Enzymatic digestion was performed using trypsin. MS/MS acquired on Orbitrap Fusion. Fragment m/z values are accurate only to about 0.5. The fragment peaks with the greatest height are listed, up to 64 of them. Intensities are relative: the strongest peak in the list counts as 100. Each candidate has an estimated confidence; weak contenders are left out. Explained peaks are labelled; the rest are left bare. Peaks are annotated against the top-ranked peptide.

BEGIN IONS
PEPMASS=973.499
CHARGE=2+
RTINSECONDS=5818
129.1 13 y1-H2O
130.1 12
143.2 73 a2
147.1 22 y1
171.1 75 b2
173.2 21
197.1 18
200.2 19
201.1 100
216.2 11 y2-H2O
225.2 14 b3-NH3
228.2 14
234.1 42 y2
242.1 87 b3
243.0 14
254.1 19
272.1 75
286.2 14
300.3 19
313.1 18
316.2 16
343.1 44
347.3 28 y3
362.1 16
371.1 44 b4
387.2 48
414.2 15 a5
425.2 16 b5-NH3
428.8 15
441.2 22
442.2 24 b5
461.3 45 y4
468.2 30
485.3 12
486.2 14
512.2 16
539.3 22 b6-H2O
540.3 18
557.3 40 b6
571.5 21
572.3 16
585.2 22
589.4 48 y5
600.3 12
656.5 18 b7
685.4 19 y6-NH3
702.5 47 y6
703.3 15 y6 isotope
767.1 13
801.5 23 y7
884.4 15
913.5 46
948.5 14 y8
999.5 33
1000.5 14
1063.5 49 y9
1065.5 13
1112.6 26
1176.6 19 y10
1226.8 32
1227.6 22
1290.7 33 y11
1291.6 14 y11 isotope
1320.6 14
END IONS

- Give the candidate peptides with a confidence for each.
  AVAEADVNIDM(+15.99)VLQNISK (very strong, 99%)

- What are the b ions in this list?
  b2, b3, b4, b5, b6 and b7.

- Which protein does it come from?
  Aspartokinase (ask, I7GFK4), residues 285 to 302.